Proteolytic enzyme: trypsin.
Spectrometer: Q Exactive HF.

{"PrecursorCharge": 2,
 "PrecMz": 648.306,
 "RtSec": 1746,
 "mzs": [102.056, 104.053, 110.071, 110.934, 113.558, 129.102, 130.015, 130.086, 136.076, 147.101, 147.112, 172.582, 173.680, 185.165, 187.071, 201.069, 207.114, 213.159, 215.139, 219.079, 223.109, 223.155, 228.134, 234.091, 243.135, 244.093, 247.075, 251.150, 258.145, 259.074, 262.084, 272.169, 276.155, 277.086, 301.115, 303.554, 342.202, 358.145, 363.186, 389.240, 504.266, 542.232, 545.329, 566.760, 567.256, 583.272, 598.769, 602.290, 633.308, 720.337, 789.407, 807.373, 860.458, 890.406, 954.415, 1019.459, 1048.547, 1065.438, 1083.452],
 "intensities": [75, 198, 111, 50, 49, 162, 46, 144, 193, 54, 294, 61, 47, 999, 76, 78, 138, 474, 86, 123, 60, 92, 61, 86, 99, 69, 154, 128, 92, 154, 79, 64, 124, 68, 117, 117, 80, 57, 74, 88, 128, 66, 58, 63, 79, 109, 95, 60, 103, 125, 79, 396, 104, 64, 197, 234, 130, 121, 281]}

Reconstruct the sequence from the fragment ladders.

The 2+ precursor at m/z 648.306 corresponds to a neutral mass of 1294.597 Da.

Starting from water plus a proton (19.018), the y series reads from the C-terminus:
y1 147.112: +128.094 = K
y2 276.155: +129.043 = E
y3 389.240: +113.085 = L/I
y4 504.266: +115.026 = D
y5 633.308: +129.042 = E
y6 720.337: +87.029 = S
y7 807.373: +87.036 = S
y8 954.415: +147.042 = M(+15.99)
y9 1083.452: +129.037 = E
MH+ - last y ion: 212.15 = a gap that may be L/I + V (this step gives no order)

Stepping through the b ions from the N-terminus, beginning from a proton (1.007):
b2 213.159: +212.152 = a gap that may be L/I + V (this step gives no order)
b3 342.202: +129.043 = E

Combined: [212.152 Da]EM[+15.9949]SSEDLEK. These steps give only the mass of each gap. I and L are not distinguished.

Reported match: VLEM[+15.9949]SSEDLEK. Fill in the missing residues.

212.152 Da is VL, whose residues add up to 212.152.
Peptide mass: 1294.596 Da (calculated).

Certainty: confident
Assignments: 147.112 = y1, 276.155 = y2, 389.240 = y3, 504.266 = y4, 633.308 = y5, 720.337 = y6, 807.373 = y7, 954.415 = y8, 1083.452 = y9, 542.232 = y9++, 598.769 = y10++, 213.159 = b2, 342.202 = b3, 129.102 = y1-H2O, 130.086 = y1-NH3, 258.145 = y2-H2O, 890.406 = y8-CH4SO, 1065.438 = y9-H2O, 185.165 = a2, 215.139 = int. LE-CO, 243.135 = int. LE, 259.074 = int. EM[+15.9949]-H2O, 277.086 = int. EM[+15.9949], 102.056 = Imm-E, 104.053 = Imm-M